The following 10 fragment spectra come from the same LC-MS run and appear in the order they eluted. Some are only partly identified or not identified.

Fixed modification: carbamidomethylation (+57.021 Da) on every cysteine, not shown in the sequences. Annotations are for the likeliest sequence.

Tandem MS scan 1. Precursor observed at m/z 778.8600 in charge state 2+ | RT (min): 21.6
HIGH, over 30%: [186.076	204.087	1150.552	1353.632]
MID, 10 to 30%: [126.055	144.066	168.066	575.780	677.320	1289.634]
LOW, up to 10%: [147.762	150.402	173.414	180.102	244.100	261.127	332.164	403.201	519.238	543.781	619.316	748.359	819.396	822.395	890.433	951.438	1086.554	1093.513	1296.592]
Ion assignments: no ion series assigned
Likeliest peptide: not identified

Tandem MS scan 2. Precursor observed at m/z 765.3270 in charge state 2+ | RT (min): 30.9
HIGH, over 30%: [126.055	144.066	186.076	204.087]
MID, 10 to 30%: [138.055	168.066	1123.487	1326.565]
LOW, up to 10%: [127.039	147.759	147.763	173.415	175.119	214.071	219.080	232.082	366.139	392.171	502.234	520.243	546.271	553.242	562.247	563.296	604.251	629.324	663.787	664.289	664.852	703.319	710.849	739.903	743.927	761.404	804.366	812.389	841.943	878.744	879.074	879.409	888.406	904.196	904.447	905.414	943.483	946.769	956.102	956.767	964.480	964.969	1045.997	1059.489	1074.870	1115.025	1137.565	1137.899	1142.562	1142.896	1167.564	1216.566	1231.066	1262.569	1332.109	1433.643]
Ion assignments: 175.119 = y1, 219.080 = b2, 392.171 = y3, 604.251 = y5, 703.319 = y6
Likeliest peptide: M(ox)AT(hexnac)T(hexnac)VPDGCR
Chance of being right: 40%

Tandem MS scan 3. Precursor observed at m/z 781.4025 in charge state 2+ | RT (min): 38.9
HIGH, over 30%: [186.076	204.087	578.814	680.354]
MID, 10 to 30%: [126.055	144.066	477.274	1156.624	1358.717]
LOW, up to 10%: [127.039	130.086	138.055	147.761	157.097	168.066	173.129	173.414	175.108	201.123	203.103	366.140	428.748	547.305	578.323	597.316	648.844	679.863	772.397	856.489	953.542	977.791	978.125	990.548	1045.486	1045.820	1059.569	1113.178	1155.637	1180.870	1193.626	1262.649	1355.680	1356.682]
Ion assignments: no ion series assigned
Likeliest peptide: not identified

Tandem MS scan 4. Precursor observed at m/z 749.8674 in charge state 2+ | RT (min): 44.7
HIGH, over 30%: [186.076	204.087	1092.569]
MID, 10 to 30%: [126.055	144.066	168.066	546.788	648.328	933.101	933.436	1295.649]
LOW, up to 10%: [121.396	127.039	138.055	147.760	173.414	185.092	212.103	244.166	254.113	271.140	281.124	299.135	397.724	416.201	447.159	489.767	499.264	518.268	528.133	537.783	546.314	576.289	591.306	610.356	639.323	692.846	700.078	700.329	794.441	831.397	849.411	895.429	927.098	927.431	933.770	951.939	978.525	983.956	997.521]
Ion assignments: 212.103 = b3, 244.166 = y2, 499.264 = y8++, 610.356 = y6, 692.846 = y10++, 997.521 = y8
Likeliest peptide: GGPS(hexnac)PS(hexnac)PPTAPK
Chance of being right: 40%

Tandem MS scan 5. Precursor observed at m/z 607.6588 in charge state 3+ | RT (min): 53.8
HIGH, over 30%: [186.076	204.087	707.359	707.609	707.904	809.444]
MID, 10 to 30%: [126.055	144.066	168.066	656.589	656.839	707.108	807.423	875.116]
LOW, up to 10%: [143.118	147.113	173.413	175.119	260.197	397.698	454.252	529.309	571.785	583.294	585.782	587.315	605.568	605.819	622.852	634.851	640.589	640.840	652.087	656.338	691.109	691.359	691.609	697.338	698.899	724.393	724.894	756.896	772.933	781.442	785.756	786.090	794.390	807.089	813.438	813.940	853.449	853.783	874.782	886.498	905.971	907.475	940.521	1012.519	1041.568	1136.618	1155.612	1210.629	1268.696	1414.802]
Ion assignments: no ion series assigned
Likeliest peptide: no peptide assigned

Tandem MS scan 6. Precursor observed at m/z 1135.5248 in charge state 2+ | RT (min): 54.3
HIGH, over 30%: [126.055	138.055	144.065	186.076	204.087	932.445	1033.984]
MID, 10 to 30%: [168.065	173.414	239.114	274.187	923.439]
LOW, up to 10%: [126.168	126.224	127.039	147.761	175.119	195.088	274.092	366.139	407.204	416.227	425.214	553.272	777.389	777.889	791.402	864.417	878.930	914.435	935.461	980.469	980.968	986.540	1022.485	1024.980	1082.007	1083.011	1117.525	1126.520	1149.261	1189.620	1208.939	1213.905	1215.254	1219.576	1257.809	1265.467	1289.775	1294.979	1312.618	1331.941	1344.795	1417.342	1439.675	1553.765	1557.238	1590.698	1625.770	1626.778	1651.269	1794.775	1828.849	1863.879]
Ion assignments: 175.119 = y1, 239.114 = b2, 274.187 = y2, 407.204 = b4-H2O, 425.214 = b4, 553.272 = b5, 791.402 = y7, 935.461 = y9, 1022.485 = y10, 1126.520 = parent-H2O++
Likeliest peptide: HTSVQT(hexnac)TS(hexnac)SGSGPFTDVR
Chance of being right: 20%
Lower-ranked matches: HTSVQTT(hexnac)S(hexnac)SGSGPFTDVR [15%]
The doubt is over which residue is modified.

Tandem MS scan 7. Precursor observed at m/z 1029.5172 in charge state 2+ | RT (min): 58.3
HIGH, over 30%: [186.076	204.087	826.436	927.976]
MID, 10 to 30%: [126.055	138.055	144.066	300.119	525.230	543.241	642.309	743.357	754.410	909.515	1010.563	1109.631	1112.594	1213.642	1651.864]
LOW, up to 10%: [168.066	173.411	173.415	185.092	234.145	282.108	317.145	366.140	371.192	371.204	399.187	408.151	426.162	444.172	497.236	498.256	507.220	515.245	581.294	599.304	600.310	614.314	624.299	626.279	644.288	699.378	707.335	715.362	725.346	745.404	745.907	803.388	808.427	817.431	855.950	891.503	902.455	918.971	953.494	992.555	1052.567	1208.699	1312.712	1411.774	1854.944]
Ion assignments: 234.145 = y2, 371.204 = y3, 600.310 = y5, 699.378 = y6, 855.950 = y14++, 891.503 = y8-H2O, 909.515 = y8, 992.555 = y9-H2O, 1010.563 = y9, 1109.631 = y10, 1208.699 = y11
Likeliest peptide: GS(hexnac)PS(hexnac)DVVTPIVTQHSK
Chance of being right: 35%

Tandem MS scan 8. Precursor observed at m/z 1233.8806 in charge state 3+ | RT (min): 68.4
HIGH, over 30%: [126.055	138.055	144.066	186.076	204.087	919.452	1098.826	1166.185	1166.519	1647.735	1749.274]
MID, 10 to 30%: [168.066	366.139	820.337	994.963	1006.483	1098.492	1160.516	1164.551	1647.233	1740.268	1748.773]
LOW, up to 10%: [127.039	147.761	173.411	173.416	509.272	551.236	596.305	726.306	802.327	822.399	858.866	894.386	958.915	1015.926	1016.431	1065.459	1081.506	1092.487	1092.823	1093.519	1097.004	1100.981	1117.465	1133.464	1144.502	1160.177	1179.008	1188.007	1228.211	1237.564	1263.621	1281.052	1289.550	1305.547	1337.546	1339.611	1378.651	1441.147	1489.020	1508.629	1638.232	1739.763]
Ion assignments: no ion series assigned
Likeliest peptide: unassigned

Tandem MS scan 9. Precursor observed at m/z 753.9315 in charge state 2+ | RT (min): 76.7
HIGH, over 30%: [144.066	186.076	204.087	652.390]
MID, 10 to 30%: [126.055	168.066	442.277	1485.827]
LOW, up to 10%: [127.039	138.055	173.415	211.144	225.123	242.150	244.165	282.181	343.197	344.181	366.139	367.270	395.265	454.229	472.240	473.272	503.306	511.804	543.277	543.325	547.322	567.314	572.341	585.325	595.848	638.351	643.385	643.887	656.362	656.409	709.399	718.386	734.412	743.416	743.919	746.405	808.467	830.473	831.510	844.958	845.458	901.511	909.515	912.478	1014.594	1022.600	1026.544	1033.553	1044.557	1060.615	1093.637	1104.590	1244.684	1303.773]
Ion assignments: no ion series assigned
Likeliest peptide: no confident match

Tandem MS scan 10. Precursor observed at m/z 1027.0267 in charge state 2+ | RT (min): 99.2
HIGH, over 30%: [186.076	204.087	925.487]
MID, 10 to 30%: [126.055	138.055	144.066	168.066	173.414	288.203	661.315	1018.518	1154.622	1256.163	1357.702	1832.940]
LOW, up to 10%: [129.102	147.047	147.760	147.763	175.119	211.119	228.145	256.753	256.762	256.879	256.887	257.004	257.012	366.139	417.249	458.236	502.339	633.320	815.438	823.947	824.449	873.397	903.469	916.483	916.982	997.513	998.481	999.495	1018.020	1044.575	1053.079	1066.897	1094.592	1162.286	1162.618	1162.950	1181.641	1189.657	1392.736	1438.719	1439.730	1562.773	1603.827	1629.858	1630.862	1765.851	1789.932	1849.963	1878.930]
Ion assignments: 175.119 = y1, 211.119 = b2-NH3, 228.145 = b2, 288.203 = y2, 417.249 = y3, 633.320 = a4, 661.315 = b4, 1018.020 = parent-H2O++, 1018.518 = parent-NH3++, 1181.641 = y8, 1392.736 = y10, 1765.851 = b12, 1878.930 = b13
Likeliest peptide: ART(hexnac)EPNSFLT(hexnac)IELR
Chance of being right: 80%
Lower-ranked matches: ART(hexnac)EPNS(hexnac)FLTIELR [10%]
The doubt is over which residue is modified.

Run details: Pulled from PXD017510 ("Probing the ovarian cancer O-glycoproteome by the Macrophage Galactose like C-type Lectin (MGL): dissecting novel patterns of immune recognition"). Material from Homo sapiens was analysed. Experimental condition: strain: OVCAR-3; material: total cell lysate; genotype: COSMC knockout (SimpleCell); medium: RPMI 1640 with 10% fetal calf serum; health: ovarian cancer; extract: VVA lectin weak affinity chromatography Tn-glycopeptide enrichment. Cleaved with trypsin. The instrument was Orbitrap Fusion, and the fragmentation method was HCD.